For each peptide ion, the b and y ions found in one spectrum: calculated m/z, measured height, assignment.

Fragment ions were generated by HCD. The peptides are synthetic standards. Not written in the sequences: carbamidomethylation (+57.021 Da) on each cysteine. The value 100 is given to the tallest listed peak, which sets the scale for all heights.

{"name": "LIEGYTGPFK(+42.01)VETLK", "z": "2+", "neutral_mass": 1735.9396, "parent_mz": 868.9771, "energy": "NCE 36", "peak_list": [[147.113, 32, "y1"], [227.175, 94, "b2"], [260.197, 17, "y2"], [356.218, 9, "b3"], [361.245, 38, "y3"], [413.239, 10, "b4"], [490.287, 51, "y4"], [502.295, 25, "y8²⁺"], [530.805, 11, "y9²⁺"], [589.356, 62, "y5"], [759.461, 37, "y6"], [906.529, 18, "y7"], [1003.582, 61, "y8"], [1060.604, 100, "y9"], [1161.651, 73, "y10"], [1324.715, 11, "y11"], [1381.736, 28, "y12"], [1510.779, 21, "y13"]]}

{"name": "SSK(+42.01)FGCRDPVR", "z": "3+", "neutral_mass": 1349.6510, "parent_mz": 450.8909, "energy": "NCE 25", "peak_list": [[175.071, 11, "b2"], [175.119, 5, "y1"], [321.688, 1, "y5²⁺"], [345.177, 8, "b3"], [371.240, 27, "y3"], [401.703, 2, "y6²⁺"], [430.214, 37, "y7²⁺"], [490.716, 3, "b8²⁺"], [503.748, 100, "y8²⁺"], [588.801, 84, "y9²⁺"], [632.317, 36, "y10²⁺"]]}

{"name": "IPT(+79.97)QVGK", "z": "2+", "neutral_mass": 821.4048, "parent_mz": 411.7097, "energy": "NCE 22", "peak_list": [[147.113, 2, "y1"], [204.134, 4, "y2"], [211.144, 5, "b2"], [355.168, 100, "y6²⁺"], [392.158, 2, "b3"], [431.261, 2, "y4"], [612.275, 3, "y5"], [619.285, 3, "b5"], [676.307, 1, "b6"], [709.328, 40, "y6"]]}

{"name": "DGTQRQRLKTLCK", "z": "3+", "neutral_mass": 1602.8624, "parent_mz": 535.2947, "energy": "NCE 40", "peak_list": [[147.113, 100, "y1"], [173.056, 8, "b2"], [307.143, 85, "y2"], [420.228, 6, "y3"], [421.715, 23, "b7²⁺"], [478.257, 6, "b8²⁺"], [521.275, 15, "y4"], [523.811, 6, "y8²⁺"], [542.305, 21, "b9²⁺"], [558.263, 8, "b5"], [592.828, 29, "b10²⁺"], [649.370, 69, "y5"], [729.386, 31, "b12²⁺"], [762.454, 4, "y6"], [955.507, 2, "b8"]]}

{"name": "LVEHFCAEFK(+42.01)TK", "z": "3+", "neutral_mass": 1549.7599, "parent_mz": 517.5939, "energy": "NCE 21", "peak_list": [[213.160, 15, "b2"], [248.160, 2, "y2"], [283.171, 3, "y4²⁺"], [347.692, 1, "y5²⁺"], [383.211, 1, "y6²⁺"], [393.684, 6, "b6²⁺"], [418.266, 5, "y3"], [429.202, 5, "b7²⁺"], [463.226, 2, "y7²⁺"], [479.261, 2, "b4"], [493.724, 10, "b8²⁺"], [536.760, 3, "y8²⁺"], [565.334, 20, "y4"], [605.290, 5, "y9²⁺"], [626.330, 1, "b5"], [652.311, 1, "b10²⁺"], [669.811, 100, "y10²⁺"], [694.377, 11, "y5"], [702.834, 1, "b11²⁺"], [719.345, 53, "y11²⁺"], [765.414, 8, "y6"], [786.360, 3, "b6"], [857.397, 5, "b7"], [925.445, 3, "y7"], [986.440, 3, "b8"], [1072.513, 3, "y8"]]}